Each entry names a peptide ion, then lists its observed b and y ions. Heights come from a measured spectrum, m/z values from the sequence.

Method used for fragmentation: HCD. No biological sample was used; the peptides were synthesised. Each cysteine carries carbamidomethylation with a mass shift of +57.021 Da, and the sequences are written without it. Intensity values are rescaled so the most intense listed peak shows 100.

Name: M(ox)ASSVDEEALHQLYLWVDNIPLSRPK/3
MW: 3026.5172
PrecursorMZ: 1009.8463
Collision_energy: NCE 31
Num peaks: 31
147.113 2 y1
219.080 47 b2
244.166 2 y2
306.112 11 b3
349.221 7 y6++
393.144 2 b4
400.267 10 y3
487.299 8 y4
569.833 2 y10++
600.383 2 y5
607.239 3 b6
657.785 7 b12++
662.872 2 y11++
697.436 100 y6
714.327 11 b13++
795.859 7 b14++
810.520 6 y7
852.401 5 b15++
924.562 17 y8
945.441 5 b16++
990.047 5 y16++
1039.589 37 y9
1082.107 3 y18++
1138.658 23 y10
1146.629 20 y19++
1268.663 9 y21++
1318.198 3 y22++
1324.737 16 y11
1361.714 7 y23++
1405.230 6 y24++
1437.821 7 y12

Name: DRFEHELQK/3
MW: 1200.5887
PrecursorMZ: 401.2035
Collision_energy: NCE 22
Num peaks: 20
147.113 25 y1
259.153 1 y4++
272.135 4 b2
274.627 1 b4++
275.171 4 y2
327.682 21 y5++
343.156 64 b5++
388.255 23 y3
392.203 1 y6++
407.678 100 b6++
419.204 5 b3
464.220 55 b7++
465.738 4 y7++
517.298 43 y4
528.249 61 b8++
548.246 38 b4
654.357 5 y5
685.305 11 b5
814.348 7 b6
927.432 9 b7

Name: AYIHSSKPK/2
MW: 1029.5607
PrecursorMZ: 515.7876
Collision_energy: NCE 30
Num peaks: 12
147.113 65 y1
235.108 59 b2
244.166 48 y2
342.195 71 y6++
398.737 43 y7++
480.269 28 y8++
485.251 25 b4
546.325 43 y5
572.283 7 b5
683.383 100 y6
787.410 12 b7
796.468 27 y7